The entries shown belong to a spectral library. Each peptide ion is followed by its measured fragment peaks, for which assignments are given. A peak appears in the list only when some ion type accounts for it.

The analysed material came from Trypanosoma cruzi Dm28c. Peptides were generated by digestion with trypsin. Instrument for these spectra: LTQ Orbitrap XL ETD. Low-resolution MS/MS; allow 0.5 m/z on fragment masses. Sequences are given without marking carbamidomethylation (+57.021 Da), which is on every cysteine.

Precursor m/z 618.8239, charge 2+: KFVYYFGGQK
276.12, 9 <b2>;
357.20, 15 <b3-H2O>;
375.21, 11 <b3>;
389.24, 10 <y4>;
520.36, 4 <b4-H2O>;
536.24, 29 <y5>;
537.31, 5 <y5 iso1>;
538.36, 13 <b4>;
539.31, 5 <b4 iso1>;
699.27, 43 <y6>;
700.26, 13 <y6 iso1>;
862.36, 96 <y7>;
863.33, 34 <y7 iso1>;
961.40, 95 <y8>;
1090.47, 11 <b9>;
1108.50, 100 <y9>;
1109.47, 61 <y9 iso1>
ID confidence: 0.99

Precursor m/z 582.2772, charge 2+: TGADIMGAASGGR
345.15, 16 <b4>;
376.18, 20 <y4>;
430.21, 18 <a5 or y5-NH3>;
440.20, 17 <b5-H2O>;
447.14, 29 <y5>;
458.20, 33 <b5>;
518.24, 16 <y6>;
519.41, 7 <y6 iso1>;
557.30, 7 <y7-H2O>;
699.32, 11 <b8-H2O>;
706.30, 100 <y8>;
707.38, 35 <y8 iso1>;
819.39, 14 <y9>;
934.41, 9 <y10>
ID confidence: 0.99

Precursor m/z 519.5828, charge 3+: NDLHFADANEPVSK
230.07, 15 <b2>;
234.16, 13 <y2>;
407.17, 16 <b7²⁺>;
430.24, 100 <y4>;
431.28, 27 <y4 iso1>;
433.91, 21 <b8-H2O²⁺>;
442.65, 18 <b8²⁺>;
481.89, 15 <y13³⁺>;
559.27, 39 <y5>;
564.33, 50 <b10²⁺>;
664.45, 80 <y12²⁺>;
673.34, 70 <y6>;
674.32, 21 <y6 iso1>;
680.35, 19 <b6-H2O>;
698.30, 14 <b6>;
722.01, 22 <y13²⁺>;
884.43, 16 <b8>
ID confidence: 0.99

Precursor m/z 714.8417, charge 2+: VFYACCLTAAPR
272.19, 49 <y2>;
343.12, 77 <y3>;
410.14, 25 <b3>;
414.19, 41 <y4>;
474.59, 16 <y8²⁺>;
515.25, 69 <y5>;
516.26, 16 <y5 iso1>;
591.81, 70 <y10²⁺>;
628.29, 34 <y6>;
665.35, 18 <y11²⁺>;
788.33, 52 <y7>;
789.35, 17 <y7 iso1>;
914.32, 30 <b7>;
948.37, 100 <y8>;
949.36, 30 <y8 iso1>;
1015.22, 15 <b8>;
1019.36, 59 <y9>;
1020.34, 22 <y9 iso1>;
1068.32, 21 <b9-H2O>;
1086.39, 45 <b9>;
1087.42, 21 <b9 iso1>;
1139.42, 14 <b10-H2O>;
1157.40, 50 <b10>;
1158.40, 28 <b10 iso1>;
1182.50, 50 <y10>;
1183.41, 25 <y10 iso1>
ID confidence: 0.99

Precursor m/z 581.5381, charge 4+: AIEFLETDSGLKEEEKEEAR
469.15, 2 <y12³⁺>;
507.39, 2 <y13³⁺>;
541.13, 6 <y14³⁺>;
584.03, 2 <y15³⁺>;
621.77, 12 <y16³⁺ or y10-H2O²⁺>;
670.87, 32 <y17³⁺>;
707.89, 34 <y18-H2O³⁺>;
713.90, 100 <y18³⁺>;
811.13, 2 <y14²⁺>;
875.53, 3 <y15²⁺>;
932.06, 2 <y16²⁺>
ID confidence: 0.99

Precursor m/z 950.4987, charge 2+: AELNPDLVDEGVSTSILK
428.16, 15 <b4>;
623.17, 12 <b6-NH3>;
648.27, 31 <y6>;
649.31, 13 <y6 iso1>;
736.30, 17 <b7-NH3>;
737.10, 62 <y14²⁺>;
793.82, 20 <y15²⁺>;
804.45, 31 <y8>;
805.59, 15 <y8 iso1>;
835.37, 19 <b8-NH3>;
850.65, 15 <y16²⁺>;
852.48, 19 <b8>;
853.44, 12 <b8 iso1>;
915.42, 18 <y9-H2O or y17²⁺>;
1048.46, 100 <y10>;
1049.49, 41 <y10 iso1>;
1147.55, 61 <y11>;
1148.54, 37 <y11 iso1>;
1260.65, 15 <y12>;
1472.70, 86 <y14>;
1473.75, 58 <y14 iso1>
ID confidence: 0.99